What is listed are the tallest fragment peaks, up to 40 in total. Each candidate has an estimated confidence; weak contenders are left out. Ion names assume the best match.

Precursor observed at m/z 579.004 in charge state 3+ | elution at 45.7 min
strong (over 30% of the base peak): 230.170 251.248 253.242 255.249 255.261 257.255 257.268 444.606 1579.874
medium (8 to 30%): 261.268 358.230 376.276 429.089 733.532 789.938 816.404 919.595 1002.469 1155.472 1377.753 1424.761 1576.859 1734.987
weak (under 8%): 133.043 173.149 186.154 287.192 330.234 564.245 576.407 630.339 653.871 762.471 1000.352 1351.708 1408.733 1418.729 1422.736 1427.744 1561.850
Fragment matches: y1+ = 376.276 | y2+ = 733.532 | y4+ = 919.595 | y9++ = 653.871 | b1+ = 287.192 | b2+ = 358.230 | b6+ = 630.339 | b8+ = 816.404 | b10+ = 1002.469 | a2+ = 330.234 | p+ = 1734.987 | intact tag = 230.170
Match: [TMT6plex]-GAASGGADADK[TMT6plex]K[TMT6plex]
Certainty: 0.90
Other candidates: none in contention
Theoretical neutral mass: 1733.9880 Da | Matched intensity: 20% | Bonds covered: 7 of 11 | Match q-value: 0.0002 | Protein match: Peptidyl-prolyl cis-trans isomerase (A0A3Q2CZ22) | Residues: 13-24

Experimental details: Organism(s): Cyprinodon variegatus. The study asks how the synthetic estrogen ethinyl estradiol changes the liver proteome of adult male sheepshead minnow. Fish were exposed to 100 ng/L ethinyl estradiol or a DMSO solvent control for 7 days. Five pools per treatment, each of three fish, were labelled in one TMT10-plex set and split into 8 fractions. Experimental condition: run type: fraction series; material: liver; sex: male; TMT mix: 5 ethinyl estradiol 100 ng/L pools and 5 solvent control (DMSO) pools; time: 7 days exposure. The peptides come from proteins digested with trypsin. These spectra were measured on LTQ Orbitrap Elite.